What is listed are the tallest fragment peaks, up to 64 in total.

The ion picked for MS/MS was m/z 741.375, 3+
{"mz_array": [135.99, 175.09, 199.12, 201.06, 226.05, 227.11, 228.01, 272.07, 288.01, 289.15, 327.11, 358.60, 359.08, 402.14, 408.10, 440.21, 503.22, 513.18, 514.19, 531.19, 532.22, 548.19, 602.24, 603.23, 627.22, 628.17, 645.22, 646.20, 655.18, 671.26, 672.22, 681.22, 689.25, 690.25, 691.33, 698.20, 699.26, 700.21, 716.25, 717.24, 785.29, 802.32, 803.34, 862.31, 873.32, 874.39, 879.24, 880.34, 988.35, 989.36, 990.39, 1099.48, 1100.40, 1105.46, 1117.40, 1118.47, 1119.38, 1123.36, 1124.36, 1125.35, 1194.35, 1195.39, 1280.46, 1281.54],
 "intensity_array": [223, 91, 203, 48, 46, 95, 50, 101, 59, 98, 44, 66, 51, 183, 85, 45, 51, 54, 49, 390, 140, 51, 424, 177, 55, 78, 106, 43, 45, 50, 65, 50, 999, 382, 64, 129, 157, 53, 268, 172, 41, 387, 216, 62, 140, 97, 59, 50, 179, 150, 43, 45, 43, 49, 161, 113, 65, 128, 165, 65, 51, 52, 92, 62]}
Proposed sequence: LIPAGTGFNAYEDALSAEINR
Probability: 0.99
Modifications: none
Elemental formula: C98H152N26O33
Share of listed intensity explained: 65%
Backbone bonds with an ion: 12 of 20
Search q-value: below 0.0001
Protein: DNA-directed RNA polymerase subunit beta' (rpoC2, Q110H3)
Residues: 1272-1292
Organism: Trichodesmium erythraeum
Order not fixed by the main ion series: P3-A10
Peak labels:
mz,ion
135.99,imm Y
175.09,y1
199.12,a2
227.11,b2
272.07,y2-NH3
289.15,y2
402.14,y3
513.18,y4-H2O
531.19,y4
532.22,y4 isotope
602.24,y5
603.23,y5 isotope
671.26,y6-H2O
672.22,y6-NH3
689.25,y6
690.25,y6 isotope
785.29,y7-NH3
802.32,y7
803.34,y7 isotope
873.32,y8
874.39,y8 isotope
988.35,y9
1099.48,y10-H2O
1105.46,b11
1117.40,y10
1118.47,y10 isotope
1280.46,y11
1281.54,y11 isotope

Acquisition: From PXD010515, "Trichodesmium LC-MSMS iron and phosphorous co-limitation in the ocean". In terms of species, the sample is from Trichodesmium erythraeum IMS101. The sample: strain: IMS101. Protease used: trypsin. The instrument used was Orbitrap Fusion. Fragments were measured at unit resolution, so match them within 0.5 m/z.